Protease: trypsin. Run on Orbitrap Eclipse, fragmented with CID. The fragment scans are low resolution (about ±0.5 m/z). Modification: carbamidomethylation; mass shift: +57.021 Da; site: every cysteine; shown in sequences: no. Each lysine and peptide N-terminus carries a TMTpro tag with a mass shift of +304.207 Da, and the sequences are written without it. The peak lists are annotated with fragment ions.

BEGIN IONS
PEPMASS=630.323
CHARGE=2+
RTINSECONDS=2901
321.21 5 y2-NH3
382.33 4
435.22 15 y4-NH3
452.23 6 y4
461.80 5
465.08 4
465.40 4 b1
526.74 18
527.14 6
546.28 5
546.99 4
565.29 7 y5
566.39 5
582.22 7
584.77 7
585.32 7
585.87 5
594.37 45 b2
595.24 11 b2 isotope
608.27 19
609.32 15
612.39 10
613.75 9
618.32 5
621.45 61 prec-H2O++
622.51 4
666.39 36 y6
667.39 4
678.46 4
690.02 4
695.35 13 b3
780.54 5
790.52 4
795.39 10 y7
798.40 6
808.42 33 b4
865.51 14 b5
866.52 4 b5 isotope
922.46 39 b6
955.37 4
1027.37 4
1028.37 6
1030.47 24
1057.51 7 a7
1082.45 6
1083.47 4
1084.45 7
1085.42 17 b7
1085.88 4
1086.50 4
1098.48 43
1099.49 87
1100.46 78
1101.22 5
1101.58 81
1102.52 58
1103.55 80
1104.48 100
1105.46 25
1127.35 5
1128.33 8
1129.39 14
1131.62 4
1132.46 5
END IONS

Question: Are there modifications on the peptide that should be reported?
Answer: Nope.

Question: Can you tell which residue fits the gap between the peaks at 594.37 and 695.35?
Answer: The gap is 100.98, which matches threonine (T), residue mass 101.05.

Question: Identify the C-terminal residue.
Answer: R, arginine.

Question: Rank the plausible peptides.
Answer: CETLGGYR
Conf.: very high

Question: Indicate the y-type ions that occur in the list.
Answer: y4, y5, y6 and y7.

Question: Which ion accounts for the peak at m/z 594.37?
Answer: Ion: b2. m/z: 594.37. Corresponds to the first 2 residues (CE), charge 1+.

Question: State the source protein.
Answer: Secreted protein (KY5_0778c, A0A291Q2S8), residues 78 to 85.

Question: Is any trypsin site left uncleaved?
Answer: No missed sites.